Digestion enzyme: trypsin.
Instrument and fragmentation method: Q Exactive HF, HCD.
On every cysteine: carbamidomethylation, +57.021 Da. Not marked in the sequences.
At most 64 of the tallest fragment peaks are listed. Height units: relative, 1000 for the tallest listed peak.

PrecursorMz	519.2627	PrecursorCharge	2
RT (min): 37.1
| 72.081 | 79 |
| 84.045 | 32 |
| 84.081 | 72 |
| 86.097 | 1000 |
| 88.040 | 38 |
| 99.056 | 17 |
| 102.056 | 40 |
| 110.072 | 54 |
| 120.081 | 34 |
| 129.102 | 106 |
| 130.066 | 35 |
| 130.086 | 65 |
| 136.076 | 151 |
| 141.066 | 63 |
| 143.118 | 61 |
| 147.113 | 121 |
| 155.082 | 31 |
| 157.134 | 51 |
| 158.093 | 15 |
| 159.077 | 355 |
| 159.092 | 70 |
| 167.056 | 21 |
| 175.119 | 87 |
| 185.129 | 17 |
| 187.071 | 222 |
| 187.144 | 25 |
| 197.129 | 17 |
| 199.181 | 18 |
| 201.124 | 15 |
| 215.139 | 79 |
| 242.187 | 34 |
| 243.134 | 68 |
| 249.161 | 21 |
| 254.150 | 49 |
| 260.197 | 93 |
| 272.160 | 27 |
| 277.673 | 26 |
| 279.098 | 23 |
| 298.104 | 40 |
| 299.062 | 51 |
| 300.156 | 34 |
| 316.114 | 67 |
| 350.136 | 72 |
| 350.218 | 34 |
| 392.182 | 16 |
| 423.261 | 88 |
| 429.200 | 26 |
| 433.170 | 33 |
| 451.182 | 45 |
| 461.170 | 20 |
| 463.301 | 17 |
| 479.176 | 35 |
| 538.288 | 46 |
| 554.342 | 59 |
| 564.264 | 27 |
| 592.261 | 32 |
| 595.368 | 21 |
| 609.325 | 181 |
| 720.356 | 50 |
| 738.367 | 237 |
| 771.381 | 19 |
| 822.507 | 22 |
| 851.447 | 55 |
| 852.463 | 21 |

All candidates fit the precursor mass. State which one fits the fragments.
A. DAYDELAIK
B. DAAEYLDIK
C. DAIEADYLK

Answer: C
Matched b and y ion counts: 5 for A, 4 for B and 10 for C.

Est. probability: 0.99
Interpreted peaks: 84.045 -> E-H2O immonium; 84.081 -> K-NH3 immonium; 86.097 -> L/I immonium; 88.040 -> a(1); 102.056 -> E immonium; 129.102 -> y(1)-H2O; 130.086 -> y(1)-NH3; 136.076 -> Y immonium; 147.113 -> y(1); 157.134 -> internal AI-CO; 159.077 -> a(2); 185.129 -> internal AI; 187.071 -> b(2); 215.139 -> internal IE-CO; 242.187 -> y(2)-H2O; 243.134 -> internal IE; 260.197 -> y(2); 272.160 -> a(3); 279.098 -> internal DY; 298.104 -> internal EAD-H2O; 300.156 -> b(3); 316.114 -> internal EAD; 350.136 -> internal ADY; 392.182 -> internal DYL; 423.261 -> y(3); 429.200 -> b(4); 479.176 -> internal EADY; 538.288 -> y(4); 609.325 -> y(5); 720.356 -> y(6)-H2O; 738.367 -> y(6); 851.447 -> y(7)